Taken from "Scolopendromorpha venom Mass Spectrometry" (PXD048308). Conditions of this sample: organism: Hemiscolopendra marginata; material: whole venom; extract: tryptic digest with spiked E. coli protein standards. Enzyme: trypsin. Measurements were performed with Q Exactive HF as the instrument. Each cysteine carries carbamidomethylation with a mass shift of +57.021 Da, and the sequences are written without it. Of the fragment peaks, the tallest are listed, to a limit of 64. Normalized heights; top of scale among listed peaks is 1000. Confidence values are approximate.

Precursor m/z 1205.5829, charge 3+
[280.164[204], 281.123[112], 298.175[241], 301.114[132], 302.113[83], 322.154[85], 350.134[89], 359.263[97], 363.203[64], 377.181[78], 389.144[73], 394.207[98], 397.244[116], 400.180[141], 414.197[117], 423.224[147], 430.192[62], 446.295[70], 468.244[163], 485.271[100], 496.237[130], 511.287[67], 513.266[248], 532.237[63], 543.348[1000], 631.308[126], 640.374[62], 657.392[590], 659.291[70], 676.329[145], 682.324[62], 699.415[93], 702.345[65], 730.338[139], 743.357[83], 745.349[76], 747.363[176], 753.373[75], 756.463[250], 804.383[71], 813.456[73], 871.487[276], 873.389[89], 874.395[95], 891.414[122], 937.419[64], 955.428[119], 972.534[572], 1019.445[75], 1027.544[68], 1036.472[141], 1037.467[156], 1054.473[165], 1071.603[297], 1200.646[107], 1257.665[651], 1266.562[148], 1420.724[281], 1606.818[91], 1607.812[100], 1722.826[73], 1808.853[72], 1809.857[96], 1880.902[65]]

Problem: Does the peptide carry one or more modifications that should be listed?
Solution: The answer is no.

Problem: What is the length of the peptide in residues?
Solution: 34 residues.

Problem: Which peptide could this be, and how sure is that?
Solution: LGENVYAGSYPDPLSTAASDWYGEVTDVNPSIVK (99%)

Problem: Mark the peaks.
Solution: 280.16 is int PLS-H2O, 298.18 is int PLS, 301.11 is int GEN, 302.11 is int DW, 350.13 is int YGE, 359.26 is y3, 377.18 is int NVY, 389.14 is int SDW, 397.24 is int PSIV, 400.18 is int GENV, 414.20 is b4, 423.22 is int PDPL, 430.19 is int TDVN, 446.30 is y4, 485.27 is a5, 496.24 is b5-NH3, 513.27 is b5, 543.35 is y5, 640.37 is y6-NH3, 657.39 is y6, 676.33 is b6, 702.35 is y13-NH3++, 730.34 is b7-NH3, 747.36 is b7, 756.46 is y7, 804.38 is b8, 871.49 is y8, 874.40 is b9-NH3, 891.41 is b9, 972.53 is y9, 1036.47 is b10-H2O, 1037.47 is b10-NH3, 1054.47 is b10, 1071.60 is y10, 1200.65 is y11, 1257.67 is y12, 1266.56 is b12, 1420.72 is y13, 1606.82 is y14, 1607.81 is y14 isotope, 1722.83 is y32++, 1808.85 is y16, 1809.86 is y16 isotope

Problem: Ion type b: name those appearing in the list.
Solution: b4, b5, b6, b7, b8, b9, b10 and b12.

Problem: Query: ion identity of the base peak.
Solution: The ion observed at m/z 543.348 is y5. It represents the last 5 residues (PSIVK), charge 1+.